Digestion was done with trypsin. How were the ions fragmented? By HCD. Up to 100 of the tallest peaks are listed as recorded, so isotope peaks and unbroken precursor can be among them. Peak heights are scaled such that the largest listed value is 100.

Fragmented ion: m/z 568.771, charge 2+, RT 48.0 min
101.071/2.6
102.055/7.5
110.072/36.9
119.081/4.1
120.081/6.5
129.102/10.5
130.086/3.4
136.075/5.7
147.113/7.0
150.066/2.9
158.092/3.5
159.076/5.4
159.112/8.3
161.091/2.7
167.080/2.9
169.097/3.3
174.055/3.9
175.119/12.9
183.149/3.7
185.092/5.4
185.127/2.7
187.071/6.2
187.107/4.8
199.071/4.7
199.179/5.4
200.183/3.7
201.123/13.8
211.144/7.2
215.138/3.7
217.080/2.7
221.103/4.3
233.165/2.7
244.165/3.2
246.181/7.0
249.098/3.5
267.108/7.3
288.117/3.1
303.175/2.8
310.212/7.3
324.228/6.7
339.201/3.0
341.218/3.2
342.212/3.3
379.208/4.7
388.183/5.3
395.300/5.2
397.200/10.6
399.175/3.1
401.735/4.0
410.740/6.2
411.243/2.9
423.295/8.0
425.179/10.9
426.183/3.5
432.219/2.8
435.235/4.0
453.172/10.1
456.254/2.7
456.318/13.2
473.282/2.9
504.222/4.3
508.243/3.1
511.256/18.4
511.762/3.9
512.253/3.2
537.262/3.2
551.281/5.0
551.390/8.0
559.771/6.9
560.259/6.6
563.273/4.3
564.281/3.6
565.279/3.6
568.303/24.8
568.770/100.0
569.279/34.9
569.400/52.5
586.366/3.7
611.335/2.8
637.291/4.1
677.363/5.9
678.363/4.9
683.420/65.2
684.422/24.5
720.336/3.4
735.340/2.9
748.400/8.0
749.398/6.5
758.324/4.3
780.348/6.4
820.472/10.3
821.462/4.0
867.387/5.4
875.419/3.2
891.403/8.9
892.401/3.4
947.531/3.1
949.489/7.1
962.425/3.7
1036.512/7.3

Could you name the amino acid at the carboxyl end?
The residue is arginine (R).

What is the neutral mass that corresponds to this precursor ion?
Result 1135.527 Da; calc: (m/z − 1.00728) × 2.

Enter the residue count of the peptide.
The peptide is 9 residues long.

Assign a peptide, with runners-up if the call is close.
DIDREEFGR
Est. probability: 99%
Alternative assignments: nothing close

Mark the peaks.
568.770 prec^2
511.256 y8^2
201.123 a2
175.119 y1
397.200 y6^2
891.403 y7-NH3
102.055 imm. E
559.771 prec-H2O^2
560.259 prec-NH3^2
120.081 imm. F
379.208 y3
758.324 b6
637.291 y5
511.762 y8^2 iso1
962.425 b8
158.092 y1-NH3
892.401 y7-NH3 iso1
508.243 y4